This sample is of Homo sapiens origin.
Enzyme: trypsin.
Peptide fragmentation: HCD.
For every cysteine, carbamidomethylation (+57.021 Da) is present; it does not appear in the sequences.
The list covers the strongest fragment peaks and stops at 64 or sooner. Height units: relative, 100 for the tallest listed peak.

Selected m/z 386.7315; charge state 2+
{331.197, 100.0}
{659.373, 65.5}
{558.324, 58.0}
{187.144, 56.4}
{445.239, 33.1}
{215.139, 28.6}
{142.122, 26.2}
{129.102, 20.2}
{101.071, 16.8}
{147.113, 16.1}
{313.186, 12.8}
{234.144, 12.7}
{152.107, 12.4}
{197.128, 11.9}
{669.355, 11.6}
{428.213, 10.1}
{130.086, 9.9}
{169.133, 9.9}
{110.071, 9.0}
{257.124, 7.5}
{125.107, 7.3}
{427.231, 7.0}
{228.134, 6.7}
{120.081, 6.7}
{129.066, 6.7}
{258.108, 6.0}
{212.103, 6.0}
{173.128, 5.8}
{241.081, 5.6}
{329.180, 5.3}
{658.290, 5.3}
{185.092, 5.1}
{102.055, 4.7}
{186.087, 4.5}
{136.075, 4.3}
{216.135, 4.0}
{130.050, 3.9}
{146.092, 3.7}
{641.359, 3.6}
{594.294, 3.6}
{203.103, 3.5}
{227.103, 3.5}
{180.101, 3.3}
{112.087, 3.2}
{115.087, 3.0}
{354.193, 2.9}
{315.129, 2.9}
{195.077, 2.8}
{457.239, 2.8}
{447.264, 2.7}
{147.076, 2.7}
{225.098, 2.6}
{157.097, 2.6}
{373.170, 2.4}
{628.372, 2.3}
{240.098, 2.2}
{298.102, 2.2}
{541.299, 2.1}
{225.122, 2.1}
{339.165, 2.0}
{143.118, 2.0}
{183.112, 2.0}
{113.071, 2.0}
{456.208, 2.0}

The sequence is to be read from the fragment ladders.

The precursor at m/z 386.7315 with charge 2+ has a neutral mass of 771.448 Da.

y series, C-terminal end first, starting from the mass of water plus a proton (19.018):
y1 147.113: +128.095 = K
y2 234.144: +87.031 = S
y3 331.197: +97.053 = P
y4 445.239: +114.042 = N
y5 558.324: +113.085 = L/I
y6 659.373: +101.049 = T
From the final y ion to the full peptide (MH+): 113.08 = L/I

matched_peptide = LTINPSK; calculated_mass = 771.449 Da. Caveat: nothing in these steps tells L from I.

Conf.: 99%
Ion assignments: 147.113 is y1, 234.144 is y2, 331.197 is y3, 445.239 is y4, 558.324 is y5, 659.373 is y6, 215.139 is b2, 129.102 is y1-18, 130.086 is y1-17, 216.135 is y2-18, 313.186 is y3-18, 427.231 is y4-18, 428.213 is y4-17, 541.299 is y5-17, 641.359 is y6-18, 197.128 is b2-18, 187.144 is a2, 157.097 is int(PS-28), 185.092 is int(PS), 212.103 is int(NP), 228.134 is int(IN), 329.180 is int(TIN)